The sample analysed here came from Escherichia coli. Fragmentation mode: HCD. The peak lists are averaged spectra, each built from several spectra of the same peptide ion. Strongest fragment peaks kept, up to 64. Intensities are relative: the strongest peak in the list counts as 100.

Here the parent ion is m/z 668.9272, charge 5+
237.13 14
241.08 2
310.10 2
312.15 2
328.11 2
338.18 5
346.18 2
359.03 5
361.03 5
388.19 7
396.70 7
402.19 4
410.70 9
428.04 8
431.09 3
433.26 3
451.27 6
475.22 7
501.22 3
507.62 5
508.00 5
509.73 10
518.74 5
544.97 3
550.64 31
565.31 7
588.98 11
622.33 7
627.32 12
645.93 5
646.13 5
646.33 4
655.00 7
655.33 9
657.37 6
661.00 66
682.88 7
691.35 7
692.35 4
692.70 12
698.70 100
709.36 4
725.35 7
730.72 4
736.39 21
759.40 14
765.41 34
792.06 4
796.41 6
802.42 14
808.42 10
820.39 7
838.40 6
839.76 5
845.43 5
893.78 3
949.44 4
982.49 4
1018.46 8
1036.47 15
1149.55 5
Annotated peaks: 657.37 y6; 682.88 y12²⁺; 507.62 y13³⁺ +R; 550.64 y14³⁺ +E; 588.98 y15³⁺ +D; 627.32 y16³⁺ +D; 661.00 y17³⁺ +T; 698.70 y18³⁺ +I; 736.39 y19³⁺ +I; 792.06 y20³⁺ +S(+79.97); 237.13 b2 +HV; 338.18 b3 +T; 451.27 b4 +L; 565.31 b5 +N; 622.33 b6 +G; 709.36 b7 +S; 838.40 b8 +E; 982.49 y17-NH3²⁺; 433.26 b4-H2O; 691.35 b7-H2O; 346.18 b7-H2O²⁺; 820.39 b8-H2O; 410.70 b8-H2O²⁺; 949.44 b9-H2O; 475.22 b9-H2O²⁺; 1036.47 b10-H3PO4; 518.74 b10-H3PO4²⁺; 1149.55 b11-H3PO4; 692.35 b7-H2O+i
Potential peptides:
#1 HVTLNGSEES(+79.97)IITDDERPFVAHRPSAVQR, likely, 65%
#2 HVTLNGS(+79.97)EESIITDDERPFVAHRPSAVQR, unlikely, 20%
#3 HVTLNGSEESIIT(+79.97)DDERPFVAHRPSAVQR, unlikely, 10%